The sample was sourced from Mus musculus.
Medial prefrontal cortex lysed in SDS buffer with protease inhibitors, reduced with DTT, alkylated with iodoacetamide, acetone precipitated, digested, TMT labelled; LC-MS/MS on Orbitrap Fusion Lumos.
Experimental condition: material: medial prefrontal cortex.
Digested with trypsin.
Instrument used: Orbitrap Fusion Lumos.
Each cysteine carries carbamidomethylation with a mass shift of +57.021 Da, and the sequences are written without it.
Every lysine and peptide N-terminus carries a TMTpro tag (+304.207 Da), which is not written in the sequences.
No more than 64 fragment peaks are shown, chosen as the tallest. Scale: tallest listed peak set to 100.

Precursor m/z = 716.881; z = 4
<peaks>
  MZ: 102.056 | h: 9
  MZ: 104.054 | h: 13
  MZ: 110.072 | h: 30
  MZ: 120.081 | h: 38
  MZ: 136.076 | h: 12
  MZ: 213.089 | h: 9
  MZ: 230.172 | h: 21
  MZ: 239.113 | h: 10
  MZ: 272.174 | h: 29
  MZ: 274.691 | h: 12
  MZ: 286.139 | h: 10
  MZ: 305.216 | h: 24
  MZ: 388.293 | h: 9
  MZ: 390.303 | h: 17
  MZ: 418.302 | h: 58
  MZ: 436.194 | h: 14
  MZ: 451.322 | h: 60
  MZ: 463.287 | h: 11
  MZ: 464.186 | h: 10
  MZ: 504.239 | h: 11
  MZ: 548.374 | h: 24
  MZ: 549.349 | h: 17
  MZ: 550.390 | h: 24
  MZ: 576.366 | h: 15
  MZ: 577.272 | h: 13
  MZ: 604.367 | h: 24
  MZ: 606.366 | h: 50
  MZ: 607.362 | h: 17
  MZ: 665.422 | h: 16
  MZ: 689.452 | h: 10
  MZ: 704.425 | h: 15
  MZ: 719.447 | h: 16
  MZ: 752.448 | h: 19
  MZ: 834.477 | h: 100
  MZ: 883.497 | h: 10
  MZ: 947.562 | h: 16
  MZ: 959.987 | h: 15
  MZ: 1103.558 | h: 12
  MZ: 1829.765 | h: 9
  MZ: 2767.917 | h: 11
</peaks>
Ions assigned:
- y1+ +K, 451.322
- y2+ +V, 550.390
- y3+ +D, 665.422
- y4+ +S, 752.448
- y5+ +M, 883.497
- b1+ +I, 418.302
- b2+ +M, 549.349
- b3+ +G, 606.366
- b4+ +L, 719.447
- b5+ +D, 834.477
- b6+ +L, 947.562
- a1+, 390.303
- int PD, 213.089
- int GLD, 286.139
- Imm-M, 104.054
- Imm-H, 110.072
- Imm-Y, 136.076
- intact tag, 305.216
Interpretation: IMGLDLPDGGHLTHGYMSDVK (almost certain, 99%)
PTMs: only the fixed ones
Theoretical neutral mass: 2863.4858 Da
Bonds covered: 11 of 20
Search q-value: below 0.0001
From protein: Serine hydroxymethyltransferase, mitochondrial (Shmt2, Q9CZN7)
Residues: 161-181
Order not fixed by the main ion series: P7-Y16